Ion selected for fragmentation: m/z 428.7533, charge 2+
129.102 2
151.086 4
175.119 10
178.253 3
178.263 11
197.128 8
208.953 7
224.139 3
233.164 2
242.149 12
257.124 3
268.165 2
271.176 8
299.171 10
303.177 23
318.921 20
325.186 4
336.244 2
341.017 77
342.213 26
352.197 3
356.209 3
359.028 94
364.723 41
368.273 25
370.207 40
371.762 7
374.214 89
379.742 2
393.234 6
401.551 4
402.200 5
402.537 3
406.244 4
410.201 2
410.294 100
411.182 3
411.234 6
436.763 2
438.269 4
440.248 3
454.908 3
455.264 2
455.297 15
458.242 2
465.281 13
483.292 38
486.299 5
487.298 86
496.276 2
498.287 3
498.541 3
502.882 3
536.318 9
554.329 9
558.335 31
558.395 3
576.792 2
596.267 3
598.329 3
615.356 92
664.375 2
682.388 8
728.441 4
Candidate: AGLGALAQR - near certain
Matched intensity: 57%; Cleavages seen: 8 of 8; Protein match: BTB/POZ domain-containing protein KCTD5 (KCTD5, Q9NXV2); Residues: 30-38; Measured neutral mass: 855.492 Da; Residues whose order the peaks leave open: none
Peak labels: [(175.12, "y(1)"), (224.14, "b(3)-H2O"), (242.15, "b(3)"), (271.18, "a(4)"), (299.17, "b(4)"), (303.18, "y(2)"), (342.21, "a(5)"), (352.20, "b(5)-H2O"), (356.21, "y(7)-NH3^2"), (364.72, "y(7)^2"), (370.21, "b(5)"), (374.21, "y(3)"), (393.23, "y(8)^2"), (455.30, "a(6)"), (465.28, "b(6)-H2O"), (483.29, "b(6)"), (487.30, "y(4)"), (536.32, "b(7)-H2O"), (554.33, "b(7)"), (558.34, "y(5)"), (598.33, "y(6)-NH3"), (615.36, "y(6)"), (664.38, "b(8)-H2O"), (682.39, "b(8)"), (728.44, "y(7)")]

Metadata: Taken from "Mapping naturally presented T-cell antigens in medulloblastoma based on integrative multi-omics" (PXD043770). Organism(s): Homo sapiens. Experimental condition: material: brain tumor tissue; clinical group: medulloblastoma; extract: HLA class I immunoprecipitation (W6/32). The peptides were not produced by a protease digestion step. Run on Orbitrap Fusion Lumos, fragmented with CID.